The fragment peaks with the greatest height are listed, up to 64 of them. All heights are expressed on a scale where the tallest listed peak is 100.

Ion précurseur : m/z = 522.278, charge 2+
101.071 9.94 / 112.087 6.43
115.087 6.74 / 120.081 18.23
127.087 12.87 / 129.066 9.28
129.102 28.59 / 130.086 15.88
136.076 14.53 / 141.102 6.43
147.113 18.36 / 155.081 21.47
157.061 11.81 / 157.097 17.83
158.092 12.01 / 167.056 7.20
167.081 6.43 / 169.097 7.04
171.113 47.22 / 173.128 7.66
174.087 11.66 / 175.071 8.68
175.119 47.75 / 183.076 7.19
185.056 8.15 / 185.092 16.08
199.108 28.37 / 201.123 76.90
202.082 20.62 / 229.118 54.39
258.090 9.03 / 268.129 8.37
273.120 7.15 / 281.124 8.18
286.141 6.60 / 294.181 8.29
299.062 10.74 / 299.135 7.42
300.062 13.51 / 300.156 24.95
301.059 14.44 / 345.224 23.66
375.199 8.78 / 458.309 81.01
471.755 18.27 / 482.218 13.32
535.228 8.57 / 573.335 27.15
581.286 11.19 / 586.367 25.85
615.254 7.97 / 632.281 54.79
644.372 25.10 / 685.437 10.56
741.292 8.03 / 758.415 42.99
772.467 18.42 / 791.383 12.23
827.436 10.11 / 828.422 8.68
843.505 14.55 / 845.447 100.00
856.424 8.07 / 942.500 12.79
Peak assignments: 175.119 -> y1 +R; 345.224 -> y3 +GL; 458.309 -> y4 +I; 573.335 -> y5 +D; 644.372 -> y6 +A; 758.415 -> y7 +N; 845.447 -> y8 +S; 942.500 -> y9 +P; 471.755 -> y9++; 199.108 -> b2 +TP; 286.141 -> b3 +S; 158.092 -> y1-NH3; 827.436 -> y8-H2O; 828.422 -> y8-NH3; 268.129 -> b3-H2O; 171.113 -> a2; 157.097 -> internal PS-CO; 167.081 -> internal PS-H2O; 185.092 -> internal PS; 201.123 -> internal DI-CO; 229.118 -> internal DI; 281.124 -> internal PSN-H2O; 299.135 -> internal PSN; 300.156 -> internal ADI; 112.087 -> imm. R-NH3
Possible sequences:
1) TPSNADIGLR, probability 0.99
Theoretical neutral mass: 1042.5407 Da; Matched intensity: 58%; Precursor neutral mass: 1042.541 Da; Stretches of unproven order: G8-L9
Probable co-eluting peptide: NSASVGIIQR (2+), giving 202.082 -> b2; 273.120 -> b3; 586.367 -> y5; 685.437 -> y6; 772.467 -> y7; 843.505 -> y8

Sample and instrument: The sample derives from Homo sapiens. Sample details: material: primary macrophages; treatment: influenza A virus infection (H3N2 Udorn); time: 6 h; extract: phosphopeptide enrichment (iron affinity); method: Q Exactive positive DDA top10 HCD, 110 min gradient. Precursor fragmentation: HCD.